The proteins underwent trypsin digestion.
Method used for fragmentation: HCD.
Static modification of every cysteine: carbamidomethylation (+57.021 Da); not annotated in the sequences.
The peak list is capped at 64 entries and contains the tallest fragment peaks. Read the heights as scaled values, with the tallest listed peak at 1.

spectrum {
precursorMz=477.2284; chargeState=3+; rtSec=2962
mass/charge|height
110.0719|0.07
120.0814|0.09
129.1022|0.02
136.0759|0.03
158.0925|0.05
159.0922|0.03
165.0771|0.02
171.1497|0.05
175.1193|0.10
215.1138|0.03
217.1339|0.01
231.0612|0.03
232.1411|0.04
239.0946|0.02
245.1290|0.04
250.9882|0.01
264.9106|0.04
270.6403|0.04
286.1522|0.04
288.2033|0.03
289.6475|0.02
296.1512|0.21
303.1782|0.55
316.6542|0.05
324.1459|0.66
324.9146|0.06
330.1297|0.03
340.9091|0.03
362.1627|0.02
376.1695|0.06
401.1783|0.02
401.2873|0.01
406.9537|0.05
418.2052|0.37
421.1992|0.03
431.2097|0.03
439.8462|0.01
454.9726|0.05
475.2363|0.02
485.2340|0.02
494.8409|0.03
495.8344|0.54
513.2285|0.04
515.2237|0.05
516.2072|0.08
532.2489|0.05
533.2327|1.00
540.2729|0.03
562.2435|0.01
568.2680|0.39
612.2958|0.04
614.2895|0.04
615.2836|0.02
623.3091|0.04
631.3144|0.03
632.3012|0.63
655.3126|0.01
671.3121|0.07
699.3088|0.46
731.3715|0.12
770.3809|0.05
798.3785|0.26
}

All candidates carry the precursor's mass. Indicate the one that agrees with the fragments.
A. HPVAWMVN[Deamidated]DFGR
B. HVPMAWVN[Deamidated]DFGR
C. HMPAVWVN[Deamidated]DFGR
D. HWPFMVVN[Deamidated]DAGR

The answer is HWPFMVVN[Deamidated]DAGR, option D.

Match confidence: 0.99
Peak identities:
m/z 175.1193: y1
m/z 232.1411: y2
m/z 303.1782: y3
m/z 418.2052: y4
m/z 533.2327: y5
m/z 632.3012: y6
m/z 316.6542: y6++
m/z 731.3715: y7
m/z 324.1459: b2
m/z 421.1992: b3
m/z 568.2680: b4
m/z 699.3088: b5
m/z 798.3785: b6
m/z 158.0925: y1-NH3
m/z 215.1138: y2-NH3
m/z 286.1522: y3-NH3
m/z 401.1783: y4-NH3
m/z 515.2237: y5-H2O
m/z 516.2072: y5-NH3
m/z 614.2895: y6-H2O
m/z 296.1512: a2
m/z 540.2729: a4
m/z 671.3121: a5
m/z 770.3809: a6
m/z 217.1339: int(PF-CO)
m/z 231.0612: int(N[Deamidated]D)
m/z 245.1290: int(PF)
m/z 330.1297: int(VN[Deamidated]D)
m/z 376.1695: int(PFM)
m/z 431.2097: int(WPF)
m/z 475.2363: int(PFMV)
m/z 110.0719: imm. H
m/z 120.0814: imm. F
m/z 159.0922: imm. W